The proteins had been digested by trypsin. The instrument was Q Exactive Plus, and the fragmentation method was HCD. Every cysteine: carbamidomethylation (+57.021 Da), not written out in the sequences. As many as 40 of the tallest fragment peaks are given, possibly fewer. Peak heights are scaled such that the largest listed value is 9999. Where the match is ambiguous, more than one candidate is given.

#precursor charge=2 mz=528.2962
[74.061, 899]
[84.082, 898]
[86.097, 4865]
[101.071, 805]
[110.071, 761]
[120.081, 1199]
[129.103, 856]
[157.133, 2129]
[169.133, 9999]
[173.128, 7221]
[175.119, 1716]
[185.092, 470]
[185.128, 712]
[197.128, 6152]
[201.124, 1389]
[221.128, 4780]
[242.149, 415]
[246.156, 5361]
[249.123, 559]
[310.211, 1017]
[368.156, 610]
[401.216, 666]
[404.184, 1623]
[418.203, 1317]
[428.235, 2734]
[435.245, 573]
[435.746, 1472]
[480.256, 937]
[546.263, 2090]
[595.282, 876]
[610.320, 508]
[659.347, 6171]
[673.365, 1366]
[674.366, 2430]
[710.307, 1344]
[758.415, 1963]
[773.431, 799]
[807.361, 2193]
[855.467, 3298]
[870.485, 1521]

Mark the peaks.
175.119 y1 +R, 246.156 y2 +A, 418.203 y4 +GD, 546.263 y5 +Q, 659.347 y6 +L, 758.415 y7 +V, 855.467 y8 +P, 428.235 y8^2, 201.124 b2 +SL, 173.128 a2, 169.133 int PV-28, 197.128 int PV, 242.149 int LQ, 310.211 int LPV, 610.320 int PVLQGD, 86.097 immonium L/I, 101.071 immonium Q

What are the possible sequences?
SLPVLQGDAR
Assignment confidence: 0.99

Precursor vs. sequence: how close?
Compared with the calculated m/z (528.2958), the error amounts to +0.7 ppm.

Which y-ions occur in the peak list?
y1, y2, y4, y5, y6, y7 and y8.

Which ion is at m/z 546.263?
The identity of the m/z 546.263 peak is y5: the last 5 residues (QGDAR), charge 1+.

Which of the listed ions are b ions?
b2.